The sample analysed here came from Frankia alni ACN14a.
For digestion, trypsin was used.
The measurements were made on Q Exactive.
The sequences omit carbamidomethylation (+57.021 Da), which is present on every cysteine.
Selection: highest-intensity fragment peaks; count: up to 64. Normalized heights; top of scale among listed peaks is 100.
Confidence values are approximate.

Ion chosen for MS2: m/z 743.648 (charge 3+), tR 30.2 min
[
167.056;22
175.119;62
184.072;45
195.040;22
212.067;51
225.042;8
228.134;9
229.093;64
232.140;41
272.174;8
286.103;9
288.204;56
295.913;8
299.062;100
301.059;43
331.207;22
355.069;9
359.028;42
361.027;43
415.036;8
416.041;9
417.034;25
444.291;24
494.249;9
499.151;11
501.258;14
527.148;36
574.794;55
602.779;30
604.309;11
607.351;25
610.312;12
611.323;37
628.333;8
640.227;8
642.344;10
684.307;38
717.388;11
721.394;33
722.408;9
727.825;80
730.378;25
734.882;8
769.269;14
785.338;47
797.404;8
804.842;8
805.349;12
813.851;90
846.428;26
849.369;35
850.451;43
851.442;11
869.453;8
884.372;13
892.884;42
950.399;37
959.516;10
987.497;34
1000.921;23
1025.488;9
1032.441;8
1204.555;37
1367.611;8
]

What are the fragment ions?
y(1) at 175.119 | b(2)-NH3 at 212.067 | b(2) at 229.093 | y(2) at 232.140 | y(3) at 331.207 | y(4) at 444.291 | y(8)++ at 494.249 | y(10)++ at 602.779 | y(5) at 607.351 | y(11)++ at 684.307 | y(6) at 721.394 | y(12)++ at 727.825 | y(13)++ at 785.338 | y(14)-H2O++ at 804.842 | y(14)-H2O++ 13C at 805.349 | y(14)++ at 813.851 | y(15)++ at 849.369 | y(16)-NH3++ at 884.372 | y(16)++ at 892.884 | y(17)++ at 950.399 | y(8) at 987.497 | y(18)++ at 1000.921 | y(10) at 1204.555 | y(11) at 1367.611

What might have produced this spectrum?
{"NNTDSAGN[Deamidated]SYGCHENYLVGR": "99%"}

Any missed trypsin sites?
There are none.

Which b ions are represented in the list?
b2.